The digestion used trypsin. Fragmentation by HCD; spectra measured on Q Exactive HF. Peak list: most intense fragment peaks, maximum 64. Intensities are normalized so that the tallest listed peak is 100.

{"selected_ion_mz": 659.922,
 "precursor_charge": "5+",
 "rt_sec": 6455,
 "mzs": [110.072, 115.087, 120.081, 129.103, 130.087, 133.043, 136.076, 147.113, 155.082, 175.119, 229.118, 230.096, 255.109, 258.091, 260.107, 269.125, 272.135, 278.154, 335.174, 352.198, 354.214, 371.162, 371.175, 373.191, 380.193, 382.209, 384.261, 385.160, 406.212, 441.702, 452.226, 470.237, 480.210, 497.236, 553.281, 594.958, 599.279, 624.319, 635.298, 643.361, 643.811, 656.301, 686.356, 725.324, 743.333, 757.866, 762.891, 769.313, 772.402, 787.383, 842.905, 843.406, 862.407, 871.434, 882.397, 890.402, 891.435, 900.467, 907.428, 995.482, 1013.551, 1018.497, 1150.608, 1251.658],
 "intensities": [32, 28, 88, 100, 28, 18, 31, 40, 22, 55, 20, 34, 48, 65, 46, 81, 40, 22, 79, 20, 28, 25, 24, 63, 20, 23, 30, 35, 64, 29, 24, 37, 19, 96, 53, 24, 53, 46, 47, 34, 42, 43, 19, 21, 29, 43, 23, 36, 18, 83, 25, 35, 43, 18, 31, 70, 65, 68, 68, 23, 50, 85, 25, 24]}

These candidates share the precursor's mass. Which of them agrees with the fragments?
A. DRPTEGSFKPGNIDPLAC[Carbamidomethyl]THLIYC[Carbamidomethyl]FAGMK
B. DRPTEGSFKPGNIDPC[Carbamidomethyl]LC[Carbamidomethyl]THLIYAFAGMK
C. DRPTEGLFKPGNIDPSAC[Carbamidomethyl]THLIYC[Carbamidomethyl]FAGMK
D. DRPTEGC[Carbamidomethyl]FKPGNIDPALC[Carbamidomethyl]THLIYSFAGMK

It's B: DRPTEGSFKPGNIDPC[Carbamidomethyl]LC[Carbamidomethyl]THLIYAFAGMK. Matched b and y ions per candidate: 16 for A, 23 for B, 9 for C and 10 for D.

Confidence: 99%
Peak annotations: imm(H) 110.072 | imm(F) 120.081 | y1-H2O 129.103 | y1-NH3 130.087 | imm(C(cam)) 133.043 | imm(Y) 136.076 | y1 147.113 | int PG 155.082 | int ID 229.118 | int PC[Carbamidomethyl]-CO 230.096 | b2-NH3 255.109 | int PC[Carbamidomethyl] 258.091 | int AGM 260.107 | int PGN 269.125 | b2 272.135 | y2 278.154 | y3 335.174 | int THL 352.198 | int PC[Carbamidomethyl]L 371.175 | int PGNI 382.209 | y4 406.212 | b4-H2O 452.226 | b4 470.237 | int PGNID 497.236 | y5 553.281 | b5 599.279 | y6 624.319 | b12-NH3(2+) 635.298 | b12(2+) 643.811 | b6 656.301 | b7-H2O 725.324 | b7 743.333 | b14(2+) 757.866 | y13(2+) 762.891 | int PC[Carbamidomethyl]LC[Carbamidomethyl]TH 769.313 | y7 787.383 | y14(2+) 842.905 | y14(2+)+i 843.406 | a8 862.407 | b8 890.402 | y15(2+) 891.435 | y8 900.467 | y9 1013.551 | b9 1018.497 | y10 1150.608 | y11 1251.658